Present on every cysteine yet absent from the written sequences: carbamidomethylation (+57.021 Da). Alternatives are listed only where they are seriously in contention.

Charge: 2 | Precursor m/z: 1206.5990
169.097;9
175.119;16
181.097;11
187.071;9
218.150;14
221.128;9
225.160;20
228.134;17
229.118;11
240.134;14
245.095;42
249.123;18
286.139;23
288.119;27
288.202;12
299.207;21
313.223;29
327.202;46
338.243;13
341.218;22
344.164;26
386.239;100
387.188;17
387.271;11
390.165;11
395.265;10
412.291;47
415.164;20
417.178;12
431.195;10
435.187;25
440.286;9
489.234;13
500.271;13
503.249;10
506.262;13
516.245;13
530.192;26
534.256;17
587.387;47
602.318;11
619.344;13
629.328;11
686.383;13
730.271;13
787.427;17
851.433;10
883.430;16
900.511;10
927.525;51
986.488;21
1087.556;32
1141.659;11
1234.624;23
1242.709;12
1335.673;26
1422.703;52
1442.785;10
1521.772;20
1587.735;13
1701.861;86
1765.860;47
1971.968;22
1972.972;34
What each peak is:
ion	m/z
y1	175.119
y2	288.202
y3	387.271
y5	587.387
y8	927.525
y9	1087.556
y10	1234.624
y11	1335.673
y12	1422.703
y13	1521.772
y15	1765.860
y15^2+	883.430
b2	249.123
b4	435.187
b5	534.256
y15-CH4SO	1701.861
y15-CH4SO^2+	851.433
b4-H2O	417.178
b5-H2O	516.245
b6-H2O	629.328
a2	221.128
a5	506.262
internal GEV	286.139
internal TGE	288.119
internal PM[+15.9949]V	344.164
internal TGEV	387.188
internal PM[+15.9949]VS	431.195
Interpretation: FTGEVLPM[+15.9949]VSTFCPQDSIVLR
Confidence: confident
PTMs: oxidation on M8
Molecular formula: C107H170N26O33S2
Monoisotopic mass: 2411.1865 Da
Intensity explained: 48%
Bond coverage: 14 of 20
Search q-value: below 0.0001
Precursor neutral mass: 2411.183 Da
Order not shown by the fragments: F1-T2, G3-E4, P7-M8, P14-D16, S17-I18

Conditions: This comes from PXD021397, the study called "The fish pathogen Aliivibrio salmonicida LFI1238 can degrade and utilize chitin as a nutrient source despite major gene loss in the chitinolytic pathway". Sample source (organism): Aliivibrio salmonicida LFI1238. Proteolysis: trypsin. Fragmentation: HCD; instrument: Q Exactive.